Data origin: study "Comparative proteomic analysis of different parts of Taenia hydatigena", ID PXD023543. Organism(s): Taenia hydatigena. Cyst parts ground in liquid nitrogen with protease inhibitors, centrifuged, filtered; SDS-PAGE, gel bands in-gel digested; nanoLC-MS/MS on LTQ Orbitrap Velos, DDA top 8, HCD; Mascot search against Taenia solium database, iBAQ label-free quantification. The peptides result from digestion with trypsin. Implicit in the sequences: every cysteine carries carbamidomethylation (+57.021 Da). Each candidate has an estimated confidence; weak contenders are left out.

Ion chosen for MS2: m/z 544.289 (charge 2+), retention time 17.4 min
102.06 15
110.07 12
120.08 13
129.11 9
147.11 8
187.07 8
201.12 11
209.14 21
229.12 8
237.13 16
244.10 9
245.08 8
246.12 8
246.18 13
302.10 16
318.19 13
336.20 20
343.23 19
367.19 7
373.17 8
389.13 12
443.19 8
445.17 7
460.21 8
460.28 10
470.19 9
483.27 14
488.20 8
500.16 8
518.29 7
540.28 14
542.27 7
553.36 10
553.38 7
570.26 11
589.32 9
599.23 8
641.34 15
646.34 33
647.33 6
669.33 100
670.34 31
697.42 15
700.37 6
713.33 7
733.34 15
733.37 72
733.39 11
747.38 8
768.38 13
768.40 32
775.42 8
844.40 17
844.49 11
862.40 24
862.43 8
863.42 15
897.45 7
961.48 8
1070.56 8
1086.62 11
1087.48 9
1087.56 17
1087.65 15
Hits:
1. ENFGSPIPVK: fairly high
Modified residues: none
Elemental formula: C50H78N12O15
Theoretical neutral mass: 1086.5710 Da
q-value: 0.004
Source protein: Proteasome subunit alpha type (TASK_LOCUS7441, A0A0R3WA89)
Measured neutral mass: 1086.563 Da
Labelled peaks: 343.23 [y3] | 102.06 [a1] | 697.42 [y7] | 246.18 [y2] | 120.08 [imm F] | 844.49 [y8] | 244.10 [b2] | 147.11 [y1] | 553.38 [y5]